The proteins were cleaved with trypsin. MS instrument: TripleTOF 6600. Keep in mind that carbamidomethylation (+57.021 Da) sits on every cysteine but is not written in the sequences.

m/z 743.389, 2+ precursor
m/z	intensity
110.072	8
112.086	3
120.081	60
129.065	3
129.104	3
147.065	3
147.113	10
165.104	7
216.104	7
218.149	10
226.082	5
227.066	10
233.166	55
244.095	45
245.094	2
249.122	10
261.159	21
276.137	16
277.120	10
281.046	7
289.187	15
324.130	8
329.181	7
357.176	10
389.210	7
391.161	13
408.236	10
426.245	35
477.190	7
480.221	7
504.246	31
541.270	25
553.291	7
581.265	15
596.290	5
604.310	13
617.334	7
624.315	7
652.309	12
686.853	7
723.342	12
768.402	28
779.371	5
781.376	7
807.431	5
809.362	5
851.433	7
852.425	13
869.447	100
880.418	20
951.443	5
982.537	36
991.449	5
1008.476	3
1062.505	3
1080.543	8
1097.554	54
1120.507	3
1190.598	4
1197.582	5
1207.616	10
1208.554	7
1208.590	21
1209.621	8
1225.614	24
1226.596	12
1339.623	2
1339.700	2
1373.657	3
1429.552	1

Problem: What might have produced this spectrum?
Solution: LFQDITNLDHAAK
Certainty: 99%

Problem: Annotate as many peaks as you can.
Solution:
ion	m/z
y1	147.11
y2	218.15
y3	289.19
y4	426.25
y5	541.27
y7	768.40
y8	869.45
y9	982.54
y10	1097.55
y11	1225.61
y12++	686.85
b2	261.16
b4	504.25
b5	617.33
b10	1197.58
y1-H2O	129.10
y4-H2O	408.24
y8-H2O	851.43
y8-NH3	852.43
y10-NH3	1080.54
y11-H2O	1207.62
y11-NH3	1208.59
y11-H2O++	604.31
a2	233.17
internal-QD	244.10
internal-DHA	324.13
internal-ITN	329.18
internal-QDI	357.18
internal-FQD	391.16
internal-NLDH	480.22
imm. H	110.07
imm. F	120.08

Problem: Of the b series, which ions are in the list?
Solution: b2, b4, b5 and b10.